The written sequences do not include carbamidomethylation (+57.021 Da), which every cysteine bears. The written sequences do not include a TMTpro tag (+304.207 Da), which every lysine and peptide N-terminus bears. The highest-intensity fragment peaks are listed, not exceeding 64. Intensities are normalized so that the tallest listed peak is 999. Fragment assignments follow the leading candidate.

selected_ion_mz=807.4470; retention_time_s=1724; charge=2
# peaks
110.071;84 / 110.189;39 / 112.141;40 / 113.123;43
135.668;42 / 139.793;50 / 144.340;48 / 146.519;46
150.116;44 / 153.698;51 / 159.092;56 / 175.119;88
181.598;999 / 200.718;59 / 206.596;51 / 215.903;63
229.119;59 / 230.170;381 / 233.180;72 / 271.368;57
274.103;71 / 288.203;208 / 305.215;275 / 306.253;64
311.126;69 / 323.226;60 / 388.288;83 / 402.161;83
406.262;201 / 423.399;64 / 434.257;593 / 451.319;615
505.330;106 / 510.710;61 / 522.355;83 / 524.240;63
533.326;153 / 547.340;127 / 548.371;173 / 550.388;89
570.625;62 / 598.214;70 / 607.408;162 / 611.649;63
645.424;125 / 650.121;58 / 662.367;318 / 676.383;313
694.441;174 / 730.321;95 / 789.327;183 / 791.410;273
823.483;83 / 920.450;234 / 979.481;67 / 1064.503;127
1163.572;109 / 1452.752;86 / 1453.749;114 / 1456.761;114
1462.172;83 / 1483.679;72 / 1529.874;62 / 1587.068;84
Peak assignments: y1 +K 451.319 | y2 +V 550.388 | y3 +G 607.408 | y4 +S 694.441 | y5 +E 823.483 | b1 +E 434.257 | b2 +V 533.326 | b3 +E 662.367 | b4 +E 791.410 | b5 +E 920.450 | b7 +SG 1064.503 | b8 +V 1163.572 | a1 406.262 | a2 505.330 | internal-ESG 274.103 | whole tag 305.215
Putative peptide: EVEEESGVK
Match confidence: 99%
Could also be: none
Molecular formula: C57[13C]14H118N12[15N]4O25
Precursor error: -0.7 ppm
Share of listed intensity explained: 41%
Backbone bonds with an ion: 8 of 8
Protein's organism: Mus musculus
Observed mass: 1612.879 Da
Order taken from the database: none

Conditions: Source species: Mus musculus. Sample conditions: material: liver; mixed channels: liver from 8 mouse strains (129S1/SvImJ, A/J, C57BL/6J, CAST/EiJ, NOD/ShiLtJ, NZO/HlLtJ, PWK/PhJ, WSB/EiJ). Proteolysis was carried out with trypsin. Fragmentation by HCD; spectra measured on Orbitrap Eclipse.